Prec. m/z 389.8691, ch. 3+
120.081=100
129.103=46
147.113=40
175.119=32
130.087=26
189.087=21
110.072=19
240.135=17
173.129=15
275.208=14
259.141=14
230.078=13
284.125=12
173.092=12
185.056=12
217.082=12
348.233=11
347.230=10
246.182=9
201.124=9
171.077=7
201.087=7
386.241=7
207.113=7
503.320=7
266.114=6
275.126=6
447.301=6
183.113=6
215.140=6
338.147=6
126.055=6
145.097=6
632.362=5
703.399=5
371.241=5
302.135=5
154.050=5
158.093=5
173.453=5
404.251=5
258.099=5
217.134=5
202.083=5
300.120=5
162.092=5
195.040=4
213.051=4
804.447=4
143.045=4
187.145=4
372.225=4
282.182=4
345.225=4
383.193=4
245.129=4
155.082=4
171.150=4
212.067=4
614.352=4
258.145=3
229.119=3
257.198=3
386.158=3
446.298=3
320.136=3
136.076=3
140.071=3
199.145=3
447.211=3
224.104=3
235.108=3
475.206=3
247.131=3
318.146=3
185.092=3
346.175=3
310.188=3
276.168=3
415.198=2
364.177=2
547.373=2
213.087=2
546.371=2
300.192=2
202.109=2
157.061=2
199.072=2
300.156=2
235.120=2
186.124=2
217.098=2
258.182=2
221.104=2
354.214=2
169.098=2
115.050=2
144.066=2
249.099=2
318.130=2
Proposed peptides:
- FSETAEVEKK | high
Mods: none
Monoisotopic mass: 1166.5819 Da
Precursor error: +3.0 ppm
Matched intensity: 41%
Bonds covered: 8 of 9
From protein: Translation initiation factor IF-3 (infC, Q8R5Y3)
Location: 163-172
Observed mass: 1166.585 Da
Peak assignments: 120.081 immonium F, 129.103 y1-H2O, 130.087 y1-NH3, 147.113 y1, 207.113 a2, 217.098 b2-H2O, 235.108 b2, 257.198 y2-H2O, 258.182 y2-NH3, 275.208 y2, 284.125 int(ETA-H2O), 300.120 int(SET-H2O), 300.156 int(AEV), 302.135 int(ETA), 318.130 int(SET), 386.241 y3-H2O, 404.251 y3, 503.320 y4, 614.352 y5-H2O, 632.362 y5, 703.399 y6, 804.447 y7

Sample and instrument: The sample was sourced from Fusobacterium nucleatum subsp. nucleatum ATCC 23726. Recorded for this sample: strain: ATCC 23726; material: cells; genome: NZ_CP028109.1. Digestion of the proteins employed trypsin. Instrument = Orbitrap Fusion; fragmentation = HCD.